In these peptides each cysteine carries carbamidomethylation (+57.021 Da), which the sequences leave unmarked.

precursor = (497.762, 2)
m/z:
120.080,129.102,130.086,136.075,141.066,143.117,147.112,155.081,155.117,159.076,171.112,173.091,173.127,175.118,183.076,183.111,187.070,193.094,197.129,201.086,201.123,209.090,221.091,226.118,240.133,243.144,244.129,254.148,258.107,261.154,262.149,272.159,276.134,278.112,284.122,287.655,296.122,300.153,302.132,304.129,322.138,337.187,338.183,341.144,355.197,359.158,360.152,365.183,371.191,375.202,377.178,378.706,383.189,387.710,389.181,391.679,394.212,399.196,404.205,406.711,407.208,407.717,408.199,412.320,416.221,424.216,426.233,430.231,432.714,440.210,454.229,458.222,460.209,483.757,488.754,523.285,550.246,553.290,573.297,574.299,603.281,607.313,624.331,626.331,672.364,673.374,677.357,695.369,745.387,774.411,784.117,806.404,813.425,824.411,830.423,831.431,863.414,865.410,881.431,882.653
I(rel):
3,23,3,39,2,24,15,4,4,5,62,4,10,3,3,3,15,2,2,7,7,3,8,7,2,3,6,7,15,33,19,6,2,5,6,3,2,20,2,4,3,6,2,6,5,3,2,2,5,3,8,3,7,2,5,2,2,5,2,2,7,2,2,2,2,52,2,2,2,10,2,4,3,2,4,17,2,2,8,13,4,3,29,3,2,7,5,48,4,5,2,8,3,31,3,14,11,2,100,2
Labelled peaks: y(1)-H2O at 129.10, y(1)-NH3 at 130.09, Y immonium at 136.08, a(2) at 143.12, y(1) at 147.11, internal-AT-H2O at 155.08, internal-GE-CO at 159.08, b(2) at 171.11, internal-AT at 173.09, internal-TV-CO at 173.13, internal-EA-H2O at 183.08, internal-TV-H2O at 183.11, internal-GE at 187.07, internal-EA at 201.09, internal-TV at 201.12, y(2)-H2O at 243.14, y(2)-NH3 at 244.13, internal-GEA at 258.11, y(2) at 261.15, y(4)++ at 262.15, a(3) at 272.16, internal-YN at 278.11, internal-EAT-H2O at 284.12, b(3) at 300.15, internal-EAT at 302.13, b(4) at 371.19, internal-VYN at 377.18, y(3) at 424.22, b(5)-H2O at 454.23, parent-H2O++ at 488.75, y(4) at 523.29, b(6)-H2O at 553.29, y(5) at 624.33, y(6)-H2O at 677.36, y(6) at 695.37, y(7)-H2O at 806.40, y(7) at 824.41, y(8)-H2O at 863.41, y(8) at 881.43
Sequence: LGEATVYNK - 99%
Modifications: none
Chemical formula: C44H71N11O15
Monoisotopic mass: 993.5131 Da
Matched intensity: 74%
Bond coverage: 8 of 8
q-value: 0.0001
Precursor neutral mass: 993.509 Da

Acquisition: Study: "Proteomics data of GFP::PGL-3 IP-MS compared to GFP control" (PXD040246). The sample under study is from Caenorhabditis elegans. Sample details: material: embryos; treatment: heat stress (26 °C); extract: GFP-Trap immunoprecipitation. Peptides were produced with trypsin as the protease. Instrument: Orbitrap Exploris 480; fragmentation: HCD.